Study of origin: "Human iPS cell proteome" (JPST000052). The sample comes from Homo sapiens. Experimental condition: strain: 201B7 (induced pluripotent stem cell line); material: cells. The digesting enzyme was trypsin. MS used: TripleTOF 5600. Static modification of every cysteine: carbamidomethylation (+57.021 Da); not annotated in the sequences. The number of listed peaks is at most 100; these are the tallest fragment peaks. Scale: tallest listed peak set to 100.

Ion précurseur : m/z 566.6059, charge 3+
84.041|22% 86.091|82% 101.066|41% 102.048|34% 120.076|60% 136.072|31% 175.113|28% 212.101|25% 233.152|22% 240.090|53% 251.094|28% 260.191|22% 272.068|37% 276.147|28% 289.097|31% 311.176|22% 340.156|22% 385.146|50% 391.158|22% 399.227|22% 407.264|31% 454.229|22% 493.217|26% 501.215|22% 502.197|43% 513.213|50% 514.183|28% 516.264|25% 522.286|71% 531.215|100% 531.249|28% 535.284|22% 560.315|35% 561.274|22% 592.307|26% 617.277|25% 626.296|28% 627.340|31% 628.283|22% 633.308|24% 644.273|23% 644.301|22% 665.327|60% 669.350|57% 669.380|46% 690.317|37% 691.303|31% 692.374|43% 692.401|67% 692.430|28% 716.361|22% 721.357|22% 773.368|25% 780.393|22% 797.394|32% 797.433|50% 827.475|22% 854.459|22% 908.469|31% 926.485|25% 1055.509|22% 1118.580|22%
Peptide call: QCIELEQQFDFLK (99%)
PTMs: only the fixed ones | Mass error: -10.1 ppm | Bonds covered: 8 of 12 | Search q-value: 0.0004 | Source protein: Dr1-associated corepressor (DRAP1, Q14919) | Organism: Homo sapiens | Residues whose order the peaks leave open: Q1-C2, I3-E4, E6-Q7, L12-K13
Matched peaks: 531.22 is b4, 522.29 is y4, 669.35 is y5, 797.43 is y6, 513.21 is b4-H2O, 385.15 is b3-NH3, 272.07 is b2-NH3, 908.47 is y7-NH3, 289.10 is b2, 407.26 is y3, 514.18 is b4-NH3, 626.30 is b5-H2O, 644.30 is b5, 260.19 is y2, 391.16 is QFD internal, 780.39 is y6-NH3, 454.23 is y7-H2O++